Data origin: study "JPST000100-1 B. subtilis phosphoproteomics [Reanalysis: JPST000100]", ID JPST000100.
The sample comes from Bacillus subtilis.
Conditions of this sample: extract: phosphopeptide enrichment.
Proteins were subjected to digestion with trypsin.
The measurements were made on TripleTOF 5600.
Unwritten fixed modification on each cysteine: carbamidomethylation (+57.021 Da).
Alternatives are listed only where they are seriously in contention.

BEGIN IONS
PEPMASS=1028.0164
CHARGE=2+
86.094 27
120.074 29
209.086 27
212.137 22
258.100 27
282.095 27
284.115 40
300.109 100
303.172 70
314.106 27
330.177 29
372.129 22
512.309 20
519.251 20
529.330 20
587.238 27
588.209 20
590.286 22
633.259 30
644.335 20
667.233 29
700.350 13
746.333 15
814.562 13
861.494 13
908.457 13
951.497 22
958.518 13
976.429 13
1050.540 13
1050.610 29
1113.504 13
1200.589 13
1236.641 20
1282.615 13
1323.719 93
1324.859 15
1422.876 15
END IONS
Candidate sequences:
1) FGEPSDVSSVVTFLASEGAR - fairly confident
Formula: C90H139N23O32; Error: +11.0 ppm; Intensity explained: 23%; Cleavages seen: 7 of 19; Source protein: 3-oxoacyl-[acyl-carrier-protein] reductase FabG (fabG, P51831); Protein's organism: Bacillus subtilis; Precursor neutral mass: 2054.018 Da; Order taken from the database: F1-D6, V7-S8, S9-V10, T12-L14, S16-E17, G18-R20
Ions assigned: 86.09: immonium L/I; 303.17: y3; 519.25: y5; 590.29: y6; 633.26: b6; 951.50: y9; 1050.54: y10; 1236.64: y12